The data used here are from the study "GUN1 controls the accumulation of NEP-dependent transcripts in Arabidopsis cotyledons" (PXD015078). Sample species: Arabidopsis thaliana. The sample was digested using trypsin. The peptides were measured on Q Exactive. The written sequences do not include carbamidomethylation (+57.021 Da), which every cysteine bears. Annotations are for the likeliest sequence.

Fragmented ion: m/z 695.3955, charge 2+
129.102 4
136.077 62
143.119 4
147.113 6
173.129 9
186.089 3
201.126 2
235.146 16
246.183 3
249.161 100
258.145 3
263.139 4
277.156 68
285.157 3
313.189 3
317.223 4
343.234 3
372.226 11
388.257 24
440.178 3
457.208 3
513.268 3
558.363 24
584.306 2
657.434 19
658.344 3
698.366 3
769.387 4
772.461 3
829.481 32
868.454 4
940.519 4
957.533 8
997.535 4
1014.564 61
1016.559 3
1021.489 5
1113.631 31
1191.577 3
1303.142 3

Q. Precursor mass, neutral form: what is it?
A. Taking the proton mass 1.00728 off the m/z and then multiplying by 2 gives 1388.776 Da.

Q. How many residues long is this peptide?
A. 14 residues in total.

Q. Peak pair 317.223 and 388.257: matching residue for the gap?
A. Subtraction gives 71.034, which matches the residue mass of alanine (A) (71.037).

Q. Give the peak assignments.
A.
147.113 y1 +K
246.183 y2 +V
317.223 y3 +A
388.257 y4 +A
558.363 y6 +GI
657.434 y7 +V
772.461 y8 +D
829.481 y9 +G
957.533 y10 +Q
1014.564 y11 +G
1113.631 y12 +V
277.156 b2 +IY
129.102 y1-18
940.519 y10-17
997.535 y11-17
249.161 a2
186.089 int GQ
235.146 int YV-28
263.139 int YV
285.157 int VGQ
313.189 int GIAA
136.077 imm(Y)

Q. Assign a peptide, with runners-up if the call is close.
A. IYVGQGDVGIAAVK
Posterior probability: 99%

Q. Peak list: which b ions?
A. b2.